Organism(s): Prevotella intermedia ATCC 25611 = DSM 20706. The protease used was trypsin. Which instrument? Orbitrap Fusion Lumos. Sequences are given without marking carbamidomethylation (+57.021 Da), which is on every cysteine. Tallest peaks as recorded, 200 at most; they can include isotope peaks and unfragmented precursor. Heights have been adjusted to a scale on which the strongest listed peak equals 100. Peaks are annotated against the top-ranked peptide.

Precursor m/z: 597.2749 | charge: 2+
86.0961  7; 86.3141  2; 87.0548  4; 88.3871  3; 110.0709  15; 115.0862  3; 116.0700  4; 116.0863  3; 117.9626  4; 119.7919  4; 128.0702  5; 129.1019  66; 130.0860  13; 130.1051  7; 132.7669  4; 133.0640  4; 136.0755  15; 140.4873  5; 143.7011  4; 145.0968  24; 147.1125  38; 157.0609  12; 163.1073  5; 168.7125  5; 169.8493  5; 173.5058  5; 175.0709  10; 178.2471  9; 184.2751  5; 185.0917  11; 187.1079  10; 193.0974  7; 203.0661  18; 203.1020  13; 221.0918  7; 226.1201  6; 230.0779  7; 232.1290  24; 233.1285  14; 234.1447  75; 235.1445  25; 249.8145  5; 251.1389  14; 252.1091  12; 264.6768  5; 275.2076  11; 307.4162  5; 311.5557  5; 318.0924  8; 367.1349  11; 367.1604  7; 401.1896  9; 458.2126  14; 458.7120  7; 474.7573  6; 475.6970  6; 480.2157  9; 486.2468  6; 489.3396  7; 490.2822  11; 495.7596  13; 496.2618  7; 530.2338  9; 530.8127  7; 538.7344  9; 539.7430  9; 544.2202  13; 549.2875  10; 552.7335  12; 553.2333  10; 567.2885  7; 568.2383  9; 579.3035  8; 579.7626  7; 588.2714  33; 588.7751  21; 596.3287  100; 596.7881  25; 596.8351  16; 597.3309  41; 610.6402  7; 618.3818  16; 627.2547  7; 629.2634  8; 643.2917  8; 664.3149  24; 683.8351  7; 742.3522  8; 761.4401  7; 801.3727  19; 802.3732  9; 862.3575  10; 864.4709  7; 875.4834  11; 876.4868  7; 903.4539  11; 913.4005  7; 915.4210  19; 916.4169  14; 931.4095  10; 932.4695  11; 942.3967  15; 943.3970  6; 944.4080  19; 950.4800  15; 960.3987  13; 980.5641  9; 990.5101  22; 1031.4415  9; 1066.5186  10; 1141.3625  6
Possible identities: unidentified
Measured neutral mass: 1192.535 Da